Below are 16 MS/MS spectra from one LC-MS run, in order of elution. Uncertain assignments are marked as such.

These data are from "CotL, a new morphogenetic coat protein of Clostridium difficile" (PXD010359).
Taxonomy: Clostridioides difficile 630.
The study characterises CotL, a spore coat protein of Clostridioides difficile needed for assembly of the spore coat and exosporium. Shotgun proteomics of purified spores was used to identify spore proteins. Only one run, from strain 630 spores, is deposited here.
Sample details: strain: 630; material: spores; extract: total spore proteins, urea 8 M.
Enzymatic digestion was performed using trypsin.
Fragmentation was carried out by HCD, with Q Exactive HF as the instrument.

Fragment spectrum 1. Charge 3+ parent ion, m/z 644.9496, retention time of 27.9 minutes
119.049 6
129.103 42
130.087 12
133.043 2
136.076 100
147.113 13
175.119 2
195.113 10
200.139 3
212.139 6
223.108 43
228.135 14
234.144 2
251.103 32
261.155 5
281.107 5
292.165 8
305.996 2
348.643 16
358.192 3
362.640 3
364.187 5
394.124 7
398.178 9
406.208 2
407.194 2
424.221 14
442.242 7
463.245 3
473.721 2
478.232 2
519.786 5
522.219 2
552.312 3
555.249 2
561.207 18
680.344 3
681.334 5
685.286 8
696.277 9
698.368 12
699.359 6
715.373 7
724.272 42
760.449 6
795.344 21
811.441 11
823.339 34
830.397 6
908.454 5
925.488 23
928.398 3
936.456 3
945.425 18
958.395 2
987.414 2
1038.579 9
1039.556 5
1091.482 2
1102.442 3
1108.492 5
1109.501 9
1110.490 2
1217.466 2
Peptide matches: {"C[+57.0215]ERDYVYDDYKYNK isolated at M+2": 0.99}
Identified fragments: imm(Y) 136.076 | b5 724.272 | y1-H2O 129.103 | b6 823.339 | a6 795.344 | y7 945.425 | b4 561.207 | y3 424.221 | y1 147.113 | y1-NH3 130.087 | a5 696.277 | y8 13C 1109.501 | int(YK) 292.165 | int(YDD) 394.124 | y5 715.373 | y6 830.397 | y8 1108.492 | y2 261.155 | b4^2 281.107 | b5^2 362.640 | y7-NH3 928.398 | y4 552.312 | y5^2 358.192 | a1 133.043 | y3-NH3 407.194 | int(DDYK) 522.219 | y3-H2O 406.208

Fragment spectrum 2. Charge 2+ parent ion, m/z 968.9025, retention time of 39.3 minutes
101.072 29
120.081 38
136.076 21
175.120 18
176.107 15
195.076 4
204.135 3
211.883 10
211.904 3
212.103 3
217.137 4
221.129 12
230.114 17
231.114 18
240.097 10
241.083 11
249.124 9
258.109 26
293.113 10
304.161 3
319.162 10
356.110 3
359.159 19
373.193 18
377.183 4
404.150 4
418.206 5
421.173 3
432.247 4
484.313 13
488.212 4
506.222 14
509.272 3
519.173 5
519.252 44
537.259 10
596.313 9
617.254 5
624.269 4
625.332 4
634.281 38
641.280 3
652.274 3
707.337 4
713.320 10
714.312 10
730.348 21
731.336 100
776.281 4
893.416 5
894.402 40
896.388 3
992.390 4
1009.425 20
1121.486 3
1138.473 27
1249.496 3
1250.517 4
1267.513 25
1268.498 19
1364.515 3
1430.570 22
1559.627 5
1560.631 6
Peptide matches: {"FTQEYEEDYPN[+0.9840]TNER isolated at M+1": 0.90}
Identified fragments: y6 731.336 | y4 519.252 | y7 894.402 | imm(F) 120.081 | y5 634.281 | imm(Q) 101.072 | y9 1138.473 | int(QE) 258.109 | y10 1267.513 | y11 1430.570 | imm(Y) 136.076 | y8 1009.425 | int(TQE) 359.159 | y1 175.120 | b2-H2O 231.114 | int(TQ) 230.114 | b4 506.222 | a2 221.129 | int(EY) 293.113 | int(QE-H2O) 240.097 | y6-H2O 713.320 | y6-NH3 714.312 | b2 249.124 | y12 13C 1560.631 | y5-NH3 617.254 | y12 1559.627 | y3 418.206 | b3 377.183 | b4-H2O 488.212 | y8-NH3 992.390 | y2 304.161 | int(QEY) 421.173 | b5-NH3 652.274 | int(TQ-H2O) 212.103 | y10-H2O 1249.496

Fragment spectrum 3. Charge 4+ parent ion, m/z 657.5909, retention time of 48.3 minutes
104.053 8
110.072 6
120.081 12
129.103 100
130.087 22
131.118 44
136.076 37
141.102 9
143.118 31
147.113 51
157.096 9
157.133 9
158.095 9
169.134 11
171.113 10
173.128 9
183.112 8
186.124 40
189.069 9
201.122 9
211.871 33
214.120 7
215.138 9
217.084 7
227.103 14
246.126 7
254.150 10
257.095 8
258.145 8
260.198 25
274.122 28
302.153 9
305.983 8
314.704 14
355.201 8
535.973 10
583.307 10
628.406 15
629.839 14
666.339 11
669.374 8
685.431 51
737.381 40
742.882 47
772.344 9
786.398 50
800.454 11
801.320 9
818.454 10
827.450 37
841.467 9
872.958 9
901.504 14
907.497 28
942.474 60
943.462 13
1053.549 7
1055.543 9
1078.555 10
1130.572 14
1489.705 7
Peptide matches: {"LC[+57.0215]AKPVSEGISPEKGGDTN[+0.9840]GPTAVIK isolated at M+1": 0.90}
Identified fragments: y1-H2O 129.103 | b9 942.474 | y1 147.113 | y7 685.431 | y16^2 786.398 | y15^2 742.882 | b2 274.122 | y2 260.198 | y1-NH3 130.087 | y6 628.406 | y12 1130.572 | y6^2 314.704 | y9 901.504 | y13^2 629.839 | y8 800.454 | int(PVSEGI) 583.307 | b10 1055.543 | int(GIS) 258.145 | b6 669.374 | int(PEK) 355.201 | a2 246.126

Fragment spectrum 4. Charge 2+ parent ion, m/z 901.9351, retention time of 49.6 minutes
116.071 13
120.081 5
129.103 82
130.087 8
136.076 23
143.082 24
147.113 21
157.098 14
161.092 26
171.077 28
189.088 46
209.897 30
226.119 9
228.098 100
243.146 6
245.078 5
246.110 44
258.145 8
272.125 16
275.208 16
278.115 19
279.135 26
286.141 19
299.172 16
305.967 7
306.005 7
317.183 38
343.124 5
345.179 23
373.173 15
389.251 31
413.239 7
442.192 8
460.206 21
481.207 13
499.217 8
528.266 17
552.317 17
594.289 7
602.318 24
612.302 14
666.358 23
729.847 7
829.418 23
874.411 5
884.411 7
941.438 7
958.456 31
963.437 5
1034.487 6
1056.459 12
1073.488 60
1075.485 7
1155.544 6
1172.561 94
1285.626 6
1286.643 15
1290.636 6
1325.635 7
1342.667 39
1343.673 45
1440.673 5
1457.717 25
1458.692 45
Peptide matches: {"STGVN[+0.9840]GIVDEYNYNKK isolated at M+1": 0.90}
Identified fragments: b3-H2O 228.098 | y9 1172.561 | y1-H2O 129.103 | y8 1073.488 | b2 189.088 | y11 13C 1343.673 | b3 246.110 | y11 1342.667 | a4 317.183 | y7 958.456 | y3 389.251 | b2-H2O 171.077 | a2 161.092 | y12 1457.717 | b4 345.179 | y5 666.358 | y6 829.418 | imm(Y) 136.076 | y1 147.113 | b5 460.206 | int(YN) 278.115 | int(N[+0.9840]GI) 286.141 | y4 552.317 | y2 275.208 | int(GVN[+0.9840]) 272.125 | int(TGVN[+0.9840]) 373.173 | b7-H2O 612.302 | int(GV) 157.098 | y8-NH3 1056.459 | b6-H2O 499.217 | y1-NH3 130.087 | b5-H2O 442.192 | int(TGV) 258.145 | y7-NH3 941.438 | y11-NH3 1325.635 | y10 1285.626 | y9-NH3 1155.544 | int(NK) 243.146 | int(DE) 245.078 | y12-NH3 1440.673

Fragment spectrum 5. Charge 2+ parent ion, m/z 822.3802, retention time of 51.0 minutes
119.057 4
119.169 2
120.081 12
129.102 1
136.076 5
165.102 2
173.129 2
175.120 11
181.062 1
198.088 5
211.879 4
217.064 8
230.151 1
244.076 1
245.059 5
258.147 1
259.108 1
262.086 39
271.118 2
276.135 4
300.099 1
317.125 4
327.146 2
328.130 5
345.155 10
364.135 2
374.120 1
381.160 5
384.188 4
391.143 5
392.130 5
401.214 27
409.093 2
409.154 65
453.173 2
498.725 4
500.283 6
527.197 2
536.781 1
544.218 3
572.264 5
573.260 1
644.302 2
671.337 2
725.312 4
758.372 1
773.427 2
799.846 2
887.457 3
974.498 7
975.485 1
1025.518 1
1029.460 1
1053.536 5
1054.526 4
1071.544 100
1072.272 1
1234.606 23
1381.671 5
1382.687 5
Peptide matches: {"M[+15.9949]NFYPSSSNVVPER isolated at M+1": 0.99}
Identified fragments: y10 1071.544 | b3 409.154 | b2 262.086 | y3 401.214 | y11 1234.606 | imm(F) 120.081 | y1 175.120 | b3-CH4SO 345.155 | y9 974.498 | y4 500.283 | b3-NH3 392.130 | imm(Y) 136.076 | b2-CH4SO 198.088 | y10-H2O 1053.536 | a3 381.160 | b3-H2O 391.143 | int(PSSSNV) 572.264 | y12 1381.671 | b2-NH3 245.059 | y10-NH3 1054.526 | y3-NH3 384.188 | y8 887.457 | b2-H2O 244.076

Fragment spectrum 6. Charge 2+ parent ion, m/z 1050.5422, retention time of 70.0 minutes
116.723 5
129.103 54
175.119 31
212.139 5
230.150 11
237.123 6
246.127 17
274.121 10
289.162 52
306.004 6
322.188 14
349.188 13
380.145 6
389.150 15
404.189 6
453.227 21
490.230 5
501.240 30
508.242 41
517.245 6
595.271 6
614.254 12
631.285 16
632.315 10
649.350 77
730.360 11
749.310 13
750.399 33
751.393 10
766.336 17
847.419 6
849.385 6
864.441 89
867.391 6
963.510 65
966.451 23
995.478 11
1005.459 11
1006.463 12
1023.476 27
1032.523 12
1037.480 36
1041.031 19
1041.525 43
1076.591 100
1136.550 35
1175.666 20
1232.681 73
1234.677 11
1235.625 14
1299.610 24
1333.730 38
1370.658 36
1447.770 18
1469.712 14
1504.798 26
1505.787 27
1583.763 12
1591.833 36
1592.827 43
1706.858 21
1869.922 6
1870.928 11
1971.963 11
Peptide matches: {"KTYDSGNTGVLVNTPVMFR isolated at M+1": 0.90}
Identified fragments: y9 1076.591 | y7 864.441 | y5 649.350 | y11 1232.681 | y8 963.510 | y15 13C 1592.827 | p-NH3^2 1041.525 | b4 508.242 | y12 1333.730 | y15 1591.833 | b11 1136.550 | y6 750.399 | y1 175.119 | b10 1023.476 | y14 1504.798 | y16 1706.858 | y3 453.227 | y10 1175.666 | p-H2O^2 1041.031 | y13 1447.770 | b7 766.336 | y2 322.188 | b12 1235.625 | b7-NH3 749.310 | b10-H2O 13C 1006.463 | a10 995.478 | y17 13C 1870.928 | b10-H2O 1005.459 | b2 230.150 | y5-NH3 632.315 | b5 595.271 | y17 1869.922 | b8-H2O 849.385 | b8 867.391 | int(TYD) 380.145 | y7-NH3 847.419 | b4-H2O 490.230 | b2-H2O 212.139

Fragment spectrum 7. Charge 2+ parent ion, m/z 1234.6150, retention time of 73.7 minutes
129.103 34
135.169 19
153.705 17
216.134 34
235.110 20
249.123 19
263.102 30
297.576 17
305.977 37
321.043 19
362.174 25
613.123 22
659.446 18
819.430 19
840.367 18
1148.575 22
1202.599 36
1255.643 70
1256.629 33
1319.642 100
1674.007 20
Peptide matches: {"DFVSKELDTLPAEMDKTGVM[+15.9949]PK isolated at M+1": 0.30, "DFVSKELDTLPAEM[+15.9949]DKTGVMPK isolated at M+1": 0.30}
Identified fragments, assuming the first: y12 1319.642 | y12-CH4SO 1255.643 | y1-H2O 129.103 | b2 263.102 | b3 362.174 | b10 1148.575 | a2 235.110 | b7 819.430

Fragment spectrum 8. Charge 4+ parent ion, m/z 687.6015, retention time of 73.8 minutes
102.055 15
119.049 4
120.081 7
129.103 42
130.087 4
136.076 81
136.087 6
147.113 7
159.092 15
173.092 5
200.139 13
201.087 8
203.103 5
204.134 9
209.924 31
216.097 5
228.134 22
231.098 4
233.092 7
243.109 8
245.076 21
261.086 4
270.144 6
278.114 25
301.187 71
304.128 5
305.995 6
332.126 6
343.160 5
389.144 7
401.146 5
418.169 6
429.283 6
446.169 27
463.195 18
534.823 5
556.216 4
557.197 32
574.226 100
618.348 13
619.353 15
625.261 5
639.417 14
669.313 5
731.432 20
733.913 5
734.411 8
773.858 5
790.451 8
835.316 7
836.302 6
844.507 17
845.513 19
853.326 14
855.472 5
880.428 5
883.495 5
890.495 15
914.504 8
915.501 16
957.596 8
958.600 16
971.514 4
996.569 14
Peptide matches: {"YNTTEN[+0.9840]EIAELNDIKLDEPIKPGK isolated at M+2": 0.85}
Identified fragments: imm(Y) 136.076 | y3 301.187 | y1-H2O 129.103 | b2 278.114 | y16^2 890.495 | imm(E) 102.055 | b7 853.326 | y6 639.417 | y9 996.569 | y2 204.134 | y13^2 13C 734.411 | y14^2 790.451 | b7-H2O 835.316 | y1 147.113 | b7-NH3 836.302 | y4 429.283 | int(LND) 343.160 | y8 883.495 | y13^2 733.913 | b2-NH3 261.086 | y1-NH3 130.087

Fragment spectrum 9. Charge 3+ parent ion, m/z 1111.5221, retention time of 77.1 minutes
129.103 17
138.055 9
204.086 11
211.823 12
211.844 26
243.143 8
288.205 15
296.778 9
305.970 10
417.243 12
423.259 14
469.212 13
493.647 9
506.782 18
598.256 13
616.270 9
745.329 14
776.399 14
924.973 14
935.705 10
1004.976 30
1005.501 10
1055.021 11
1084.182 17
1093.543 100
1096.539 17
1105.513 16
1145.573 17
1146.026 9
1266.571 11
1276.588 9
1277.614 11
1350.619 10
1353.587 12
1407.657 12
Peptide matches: {"EFNKDNETVM[+15.9949]VC[+57.0215]PAEGFYATPGLGRDEIR isolated at M+1": 0.55}
Identified fragments: y18^2 1004.976 | y9^2 506.782 | p-NH3^3 1105.513 | y2 288.205 | y14^2 776.399 | y17^2 924.973 | y3 417.243 | b5-H2O 616.270

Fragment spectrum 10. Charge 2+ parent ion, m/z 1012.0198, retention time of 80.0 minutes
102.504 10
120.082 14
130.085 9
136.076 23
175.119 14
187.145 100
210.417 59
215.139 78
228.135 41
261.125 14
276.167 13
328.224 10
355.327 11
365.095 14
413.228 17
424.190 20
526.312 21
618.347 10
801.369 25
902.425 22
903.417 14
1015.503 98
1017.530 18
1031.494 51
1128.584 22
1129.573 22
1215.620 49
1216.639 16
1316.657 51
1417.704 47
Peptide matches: {"TILNYTTSILTC[+57.0215]DIHTR isolated at M+1": 0.99}
Identified fragments: a2 187.145 | y8 1015.503 | b2 215.139 | y11 1316.657 | y10 1215.620 | y12 1417.704 | int(LN) 228.135 | y6 801.369 | imm(Y) 136.076 | y9 1128.584 | y7 902.425 | y4 526.312 | y3 413.228 | y1 175.119 | y2 276.167 | b3 328.224

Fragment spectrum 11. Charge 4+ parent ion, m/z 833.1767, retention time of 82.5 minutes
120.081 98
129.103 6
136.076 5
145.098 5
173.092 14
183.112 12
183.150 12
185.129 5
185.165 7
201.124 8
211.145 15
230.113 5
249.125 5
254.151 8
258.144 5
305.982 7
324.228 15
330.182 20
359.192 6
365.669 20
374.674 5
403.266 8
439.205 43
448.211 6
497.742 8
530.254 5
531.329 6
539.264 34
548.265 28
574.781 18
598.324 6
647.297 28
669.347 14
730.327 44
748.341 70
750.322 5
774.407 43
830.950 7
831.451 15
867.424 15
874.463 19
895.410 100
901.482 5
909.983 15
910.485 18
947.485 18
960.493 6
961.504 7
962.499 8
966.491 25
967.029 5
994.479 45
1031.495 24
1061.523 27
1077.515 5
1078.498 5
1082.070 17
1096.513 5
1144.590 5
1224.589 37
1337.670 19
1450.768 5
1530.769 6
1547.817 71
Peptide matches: {"RC[+57.0215]ASTATFVTAGSSLASLPILYNGTEEQKQK isolated at M+1": 0.99}
Identified fragments: b8 895.410 | imm(F) 120.081 | y13 1547.817 | b7 748.341 | b9 994.479 | b7-H2O 730.327 | b8-H2O^2 439.205 | y13^2 774.407 | y10 1224.589 | b10-H2O^2 539.264 | b6 647.297 | b10^2 548.265 | y9 1061.523 | b7-H2O^2 365.669 | y11 1337.670 | y15^2 874.463 | y16^2 13C 910.485 | y8 947.485 | b11-H2O^2 574.781 | y20^2 1082.070 | int(LP) 211.145 | y16^2 909.983 | y14^2 13C 831.451 | int(LPI) 324.228 | y11^2 669.347 | int(TA) 173.092 | int(LP-CO) 183.150 | int(VT-H2O) 183.112 | b9^2 497.742 | int(VT) 201.124 | y3 403.266 | y14^2 830.950 | y4 531.329 | y13-NH3 1530.769 | b8^2 448.211 | int(SSLA) 359.192 | y1-H2O 129.103 | b10-H2O 1077.515 | int(LA) 185.129 | b7^2 374.674 | int(TA-CO) 145.098 | y16-NH3^2 901.482 | y12 1450.768 | int(TF) 249.125 | int(TAG) 230.113 | b10-NH3 1078.498 | y2-NH3 258.144 | imm(Y) 136.076

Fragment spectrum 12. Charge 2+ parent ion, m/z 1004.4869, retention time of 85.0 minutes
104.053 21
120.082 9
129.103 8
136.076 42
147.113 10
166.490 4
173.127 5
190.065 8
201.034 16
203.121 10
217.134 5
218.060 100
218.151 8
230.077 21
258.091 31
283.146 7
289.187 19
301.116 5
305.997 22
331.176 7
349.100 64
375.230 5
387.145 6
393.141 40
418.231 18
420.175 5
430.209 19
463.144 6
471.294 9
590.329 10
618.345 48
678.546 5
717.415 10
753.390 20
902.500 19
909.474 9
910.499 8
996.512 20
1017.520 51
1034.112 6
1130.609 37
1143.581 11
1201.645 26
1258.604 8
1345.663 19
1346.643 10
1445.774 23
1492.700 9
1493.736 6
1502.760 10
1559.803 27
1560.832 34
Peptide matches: {"GC[+57.0215]MVGGPFAIDNAVSLEAAK isolated at M+1": 0.99}
Identified fragments: b2 218.060 | b3 349.100 | y10 1017.520 | y6 618.345 | y11 1130.609 | y16 1559.803 | y12 1201.645 | y14 1445.774 | imm(M) 104.053 | int(DN) 230.077 | y9 902.500 | y3 289.187 | y4 418.231 | y7 717.415 | y1 147.113 | imm(F) 120.082 | y1-H2O 129.103 | a2 190.065 | y2 218.151 | int(DNA) 301.116

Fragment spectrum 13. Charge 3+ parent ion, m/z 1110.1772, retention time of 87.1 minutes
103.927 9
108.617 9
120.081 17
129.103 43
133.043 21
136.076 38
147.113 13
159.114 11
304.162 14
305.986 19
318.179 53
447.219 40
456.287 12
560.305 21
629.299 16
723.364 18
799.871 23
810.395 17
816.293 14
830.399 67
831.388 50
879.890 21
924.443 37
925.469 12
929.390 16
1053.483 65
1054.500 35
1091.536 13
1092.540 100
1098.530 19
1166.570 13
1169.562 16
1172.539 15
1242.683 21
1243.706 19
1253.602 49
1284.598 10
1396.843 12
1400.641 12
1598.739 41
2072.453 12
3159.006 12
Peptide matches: {"NDN[+0.9840]DDIQIKDIVSVC[+57.0215]PTM[+15.9949]SIENSYIEGNK": 0.40, "N[+0.9840]DNDDIQIKDIVSVC[+57.0215]PTM[+15.9949]SIENSYIEGNK": 0.35, "NDNDDIQ[+0.9840]IKDIVSVC[+57.0215]PTM[+15.9949]SIENSYIEGNK": 0.10}
Identified fragments, assuming the first: y9 1053.483 | y3 318.179 | y11 1253.602 | y1-H2O 129.103 | y14 1598.739 | y4 447.219 | imm(Y) 136.076 | y8 924.443 | y14^2 799.871 | imm(C(cam)) 133.043 | y15^2 879.890 | y5 560.305 | y6 723.364 | y7 810.395 | b8 929.390 | b7 816.293 | y10 1166.570 | y1 147.113 | y12 1400.641

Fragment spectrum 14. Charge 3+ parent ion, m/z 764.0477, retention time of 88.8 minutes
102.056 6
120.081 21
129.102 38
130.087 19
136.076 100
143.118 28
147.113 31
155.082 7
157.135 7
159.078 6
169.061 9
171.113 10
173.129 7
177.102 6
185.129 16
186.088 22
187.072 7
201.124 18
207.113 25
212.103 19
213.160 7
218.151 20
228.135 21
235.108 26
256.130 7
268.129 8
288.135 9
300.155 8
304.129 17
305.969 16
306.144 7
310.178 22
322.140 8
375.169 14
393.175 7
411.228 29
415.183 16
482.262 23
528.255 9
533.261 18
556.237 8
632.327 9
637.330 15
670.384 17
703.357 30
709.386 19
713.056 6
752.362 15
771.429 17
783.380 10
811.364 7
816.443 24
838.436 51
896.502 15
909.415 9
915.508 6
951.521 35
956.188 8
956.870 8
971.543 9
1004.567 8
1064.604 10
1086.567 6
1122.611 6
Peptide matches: {"YASAYPGTPSTEILENIATYK isolated at M+1": 0.99}
Identified fragments: imm(Y) 136.076 | y7 838.436 | y1-H2O 129.102 | y8 951.521 | y1 147.113 | y3 411.228 | b2 235.108 | a2 207.113 | y4 482.262 | y2 310.178 | int(NI) 228.135 | y1-NH3 130.087 | y6 709.386 | b3-H2O 304.129 | int(IA) 185.129 | int(PSTE) 415.183 | b4-H2O 375.169 | y9 1064.604 | b5 556.237 | b3 322.140 | int(PGT) 256.130 | b4 393.175 | b8 811.364 | int(PG) 155.082 | int(IA-CO) 157.135 | imm(E) 102.056 | int(AS) 159.078

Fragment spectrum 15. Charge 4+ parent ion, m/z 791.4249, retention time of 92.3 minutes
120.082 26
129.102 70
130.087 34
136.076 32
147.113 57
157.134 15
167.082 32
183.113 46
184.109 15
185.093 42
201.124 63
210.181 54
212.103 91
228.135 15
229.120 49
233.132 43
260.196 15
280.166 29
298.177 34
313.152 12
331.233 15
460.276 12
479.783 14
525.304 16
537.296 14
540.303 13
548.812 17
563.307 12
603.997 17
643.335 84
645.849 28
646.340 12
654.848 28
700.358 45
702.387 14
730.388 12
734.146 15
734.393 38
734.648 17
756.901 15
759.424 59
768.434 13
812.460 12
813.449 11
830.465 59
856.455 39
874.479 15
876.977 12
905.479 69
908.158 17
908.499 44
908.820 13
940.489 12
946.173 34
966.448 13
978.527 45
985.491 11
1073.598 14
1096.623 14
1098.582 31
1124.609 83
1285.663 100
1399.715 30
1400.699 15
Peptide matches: {"LDPNTGTLIRDGVPSIINPDDKAGLEEAIK isolated at M+1": 0.98}
Identified fragments: y12 1285.663 | int(PN) 212.103 | y12^2 643.335 | y1-H2O 129.102 | y17^2 905.479 | a2 201.124 | y7 759.424 | y8 830.465 | y1 147.113 | b2 229.120 | y13^2 700.358 | y28^3 978.527 | y26^3 13C 908.499 | int(PS) 185.093 | y28^4 13C 734.393 | y1-NH3 130.087 | y27^3 946.173 | a3 298.177 | int(PS-H2O) 167.082 | y13 1399.715 | y28^4 13C2 734.648 | y17^3 603.997 | y26^3 908.158 | int(PSIIN) 525.304 | y14^2 756.901 | y2 260.196 | y28^4 734.146 | int(PN-CO) 184.109 | y25^3 874.479 | y3 331.233 | int(IN) 228.135 | y9^2 479.783 | y10 1073.598 | y10^2 537.296 | y8-H2O 812.460 | int(PNT) 313.152 | y4 460.276 | y15^2 813.449

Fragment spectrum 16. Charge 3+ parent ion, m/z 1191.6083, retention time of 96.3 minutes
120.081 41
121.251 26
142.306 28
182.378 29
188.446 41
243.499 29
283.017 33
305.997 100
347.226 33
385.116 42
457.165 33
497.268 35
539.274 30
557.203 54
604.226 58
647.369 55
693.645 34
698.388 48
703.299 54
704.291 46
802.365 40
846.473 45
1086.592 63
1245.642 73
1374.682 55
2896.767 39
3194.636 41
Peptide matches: {"AGNLLFVSGQVPLVPETM[+15.9949]EVVEGDVQAQTAQSLK isolated at M+2": 0.55}
Identified fragments: y12 1245.642 | b11 1086.592 | int(PETM[+15.9949]E) 604.226 | y6 647.369 | y13 1374.682 | int(PETM[+15.9949]EV) 703.299 | b7-NH3 698.388 | y8 846.473 | imm(F) 120.081 | y3 347.226